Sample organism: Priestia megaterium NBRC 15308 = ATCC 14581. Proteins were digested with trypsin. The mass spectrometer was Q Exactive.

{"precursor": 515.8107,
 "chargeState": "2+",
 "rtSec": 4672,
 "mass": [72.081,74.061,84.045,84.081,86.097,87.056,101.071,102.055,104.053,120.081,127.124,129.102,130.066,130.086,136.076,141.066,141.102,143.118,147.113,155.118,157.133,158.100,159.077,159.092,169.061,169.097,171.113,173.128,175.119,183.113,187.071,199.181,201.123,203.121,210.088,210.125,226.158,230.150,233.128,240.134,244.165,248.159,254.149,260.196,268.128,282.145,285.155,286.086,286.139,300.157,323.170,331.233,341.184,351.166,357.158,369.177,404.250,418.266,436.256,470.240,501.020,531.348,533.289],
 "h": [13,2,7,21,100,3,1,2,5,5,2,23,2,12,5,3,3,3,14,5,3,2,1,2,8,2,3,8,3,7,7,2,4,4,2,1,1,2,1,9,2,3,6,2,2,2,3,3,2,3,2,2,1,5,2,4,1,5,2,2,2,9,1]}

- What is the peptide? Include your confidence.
  EGLSIISALK
Confidence: near certain, 99%

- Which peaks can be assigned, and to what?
  immonium E-H2O at 84.045, immonium K-NH3 at 84.081, immonium L/I at 86.097, a1 at 102.055, y1-H2O at 129.102, y1-NH3 at 130.086, int(GL-CO) at 143.118, y1 at 147.113, a2 at 159.077, b2-H2O at 169.061, int(GL) at 171.113, int(LS-CO) at 173.128, int(LS-H2O) at 183.113, b2 at 187.071, int(LS) at 201.123, y2 at 260.196, b3-H2O at 282.145, b3 at 300.157, y3 at 331.233, b4-H2O at 369.177, y4 at 418.266, y5 at 531.348

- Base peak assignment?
  You are looking at immonium L/I at m/z 86.097, which corresponds to the immonium ion of leucine or isoleucine.